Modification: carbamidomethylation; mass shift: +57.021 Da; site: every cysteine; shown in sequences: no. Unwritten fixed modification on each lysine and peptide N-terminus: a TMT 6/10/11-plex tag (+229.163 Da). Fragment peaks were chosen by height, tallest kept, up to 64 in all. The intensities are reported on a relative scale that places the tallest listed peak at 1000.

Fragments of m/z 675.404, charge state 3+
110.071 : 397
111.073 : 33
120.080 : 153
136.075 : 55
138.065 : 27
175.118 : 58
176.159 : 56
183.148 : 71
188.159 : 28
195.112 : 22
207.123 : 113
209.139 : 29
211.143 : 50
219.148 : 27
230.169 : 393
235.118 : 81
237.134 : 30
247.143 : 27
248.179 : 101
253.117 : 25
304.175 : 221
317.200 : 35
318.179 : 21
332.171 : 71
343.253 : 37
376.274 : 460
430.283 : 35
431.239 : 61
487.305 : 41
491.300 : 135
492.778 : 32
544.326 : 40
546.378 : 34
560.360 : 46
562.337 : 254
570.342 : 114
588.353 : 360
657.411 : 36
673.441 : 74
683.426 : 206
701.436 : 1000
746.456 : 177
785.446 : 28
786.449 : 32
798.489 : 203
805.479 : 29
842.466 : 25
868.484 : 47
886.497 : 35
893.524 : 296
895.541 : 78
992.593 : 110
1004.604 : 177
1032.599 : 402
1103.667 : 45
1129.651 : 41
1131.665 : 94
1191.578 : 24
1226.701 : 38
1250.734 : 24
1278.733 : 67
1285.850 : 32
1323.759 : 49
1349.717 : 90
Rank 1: SLGTLPPHVFAIADK
Assignment confidence: 99%
Also possible: none
Mods: only the fixed ones | Explained intensity: 86% | Cleavages seen: 13 of 14 | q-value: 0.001 | Species: Nematostella vectensis | Stretches of unproven order: A11-I12
Fragment matches:
y1 +K: 376.274
y2 +D: 491.300
y3 +A: 562.337
y5 +AI: 746.456
y6 +F: 893.524
y7 +V: 992.593
y8 +H: 1129.651
y9 +P: 1226.701
y10 +P: 1323.759
b1 +S: 317.200
b2 +L: 430.283
b3 +G: 487.305
b4 +T: 588.353
b5 +L: 701.436
b6 +P: 798.489
b7 +P: 895.541
b8 +H: 1032.599
b9 +V: 1131.665
b10 +F: 1278.733
y3-H2O: 544.326
y4-H2O: 657.411
b4-H2O: 570.342
b5-H2O: 683.426
a4: 560.360
a5: 673.441
a8: 1004.604
a9: 1103.667
a10: 1250.734
int. LP-CO: 183.148
int. PP: 195.112
int. PH-CO: 207.123
int. HV-CO: 209.139
int. LP: 211.143
int. VF-CO: 219.148
int. PH: 235.118
int. HV: 237.134
int. VF: 247.143
int. VFA: 318.179
int. PPH: 332.171
int. PPHV: 431.239
immonium H: 110.071
immonium F: 120.080
intact tag: 230.169
immonium H iso1: 111.073

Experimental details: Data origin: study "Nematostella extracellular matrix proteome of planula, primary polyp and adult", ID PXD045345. The sample is from Nematostella vectensis. Sample conditions: material: decellularized mesoglea (extracellular matrix). The peptides come from proteins digested with trypsin. Instrument = Q Exactive.